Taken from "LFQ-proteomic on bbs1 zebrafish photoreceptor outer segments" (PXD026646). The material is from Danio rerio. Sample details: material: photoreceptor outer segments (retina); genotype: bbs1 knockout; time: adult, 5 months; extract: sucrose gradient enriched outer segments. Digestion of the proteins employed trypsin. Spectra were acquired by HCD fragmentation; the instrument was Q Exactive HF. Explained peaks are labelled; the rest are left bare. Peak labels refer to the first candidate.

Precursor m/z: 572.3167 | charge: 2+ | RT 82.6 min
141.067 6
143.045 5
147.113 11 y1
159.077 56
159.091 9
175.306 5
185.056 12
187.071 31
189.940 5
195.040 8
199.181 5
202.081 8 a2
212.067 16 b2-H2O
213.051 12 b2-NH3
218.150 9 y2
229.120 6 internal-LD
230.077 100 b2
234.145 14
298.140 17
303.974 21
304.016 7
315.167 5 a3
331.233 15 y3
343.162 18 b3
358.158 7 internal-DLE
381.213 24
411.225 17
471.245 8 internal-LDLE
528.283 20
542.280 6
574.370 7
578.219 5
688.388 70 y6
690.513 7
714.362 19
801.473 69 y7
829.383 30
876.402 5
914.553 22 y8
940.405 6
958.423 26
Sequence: DNLLDLELAK (prob. 99%)
Modifications: none
Formula: C50H86N12O18
Monoisotopic mass: 1142.6183 Da
Precursor mass error: +0.5 ppm
Matched intensity: 50%
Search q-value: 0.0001
Protein: Cyclic nucleotide-gated channel alpha-1 (cnga1b, A0ACD6B5U3)
Residues: 562-571
Observed mass: 1142.619 Da
Order not shown by the fragments: D1-N2, D5-E7